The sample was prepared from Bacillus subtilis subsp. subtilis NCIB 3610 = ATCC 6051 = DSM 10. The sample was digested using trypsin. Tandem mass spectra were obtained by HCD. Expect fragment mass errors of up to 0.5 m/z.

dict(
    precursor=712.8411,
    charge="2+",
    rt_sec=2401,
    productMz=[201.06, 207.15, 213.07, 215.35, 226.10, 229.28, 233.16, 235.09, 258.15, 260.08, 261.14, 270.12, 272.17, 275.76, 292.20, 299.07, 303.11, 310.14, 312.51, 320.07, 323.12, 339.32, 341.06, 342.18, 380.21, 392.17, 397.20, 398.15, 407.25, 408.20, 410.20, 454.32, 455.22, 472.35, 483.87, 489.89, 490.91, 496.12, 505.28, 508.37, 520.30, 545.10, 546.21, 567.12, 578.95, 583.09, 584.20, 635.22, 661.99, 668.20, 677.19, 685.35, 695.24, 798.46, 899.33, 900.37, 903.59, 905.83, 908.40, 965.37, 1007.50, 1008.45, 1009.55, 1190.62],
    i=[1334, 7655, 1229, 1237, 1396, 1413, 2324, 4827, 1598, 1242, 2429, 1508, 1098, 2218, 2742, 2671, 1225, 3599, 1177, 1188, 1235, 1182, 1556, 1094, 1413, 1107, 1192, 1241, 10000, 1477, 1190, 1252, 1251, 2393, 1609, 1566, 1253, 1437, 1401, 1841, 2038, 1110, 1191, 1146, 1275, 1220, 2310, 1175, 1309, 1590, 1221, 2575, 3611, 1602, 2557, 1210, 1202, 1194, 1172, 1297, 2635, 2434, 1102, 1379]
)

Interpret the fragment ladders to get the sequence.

The precursor at m/z 712.8411 with charge 2+ has a neutral mass of 1423.668 Da.

y series, read from the C-terminus, starting from water plus a proton (19.018):
y2 310.14: +291.12 = perhaps C(+57.02) + M, or K/Q + Y (order unknown)
y3 407.25: +97.11 = P
y4 520.30: +113.05 = L/I
y5 635.22: +114.92 = D
y6 798.46: +163.24 = Y
y7 899.33: +100.87 = T
y9 1190.62: +291.29 = perhaps C(+57.02) + M, or K/Q + Y (order unknown)
From the last y ion to the whole peptide (MH+): 234.05 = perhaps A + Y, or F + S, or H + P, or M(+15.99) + S (order unknown)

Here is the b series, read from the N-terminus and starting from a proton (1.007):
b2 235.09: +234.08 = perhaps A + Y, or F + S, or H + P, or M(+15.99) + S (order unknown)
b3 398.15: +163.06 = Y

Joining the ladders at b 398.15 and y 899.33: 128.20 = K/Q

Putting the steps together: [234.08 Da]Y(K/Q)TYDLP[291.12 Da]. This is not a full sequence. L = Leu or Ile.

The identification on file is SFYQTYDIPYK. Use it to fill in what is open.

234.08 = SF (calculated 234.100)
291.12 = YK (calculated 291.158)
Calculated mass 1423.666 Da; observed 1423.668 Da.

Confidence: secure
What each peak is: 207.15 [a2] | 235.09 [b2] | 292.20 [y2-H2O] | 310.14 [y2] | 380.21 [b3-H2O] | 398.15 [b3] | 407.25 [y3] | 408.20 [y3 isotope] | 520.30 [y4] | 635.22 [y5] | 798.46 [y6] | 899.33 [y7] | 900.37 [y7 isotope] | 1190.62 [y9]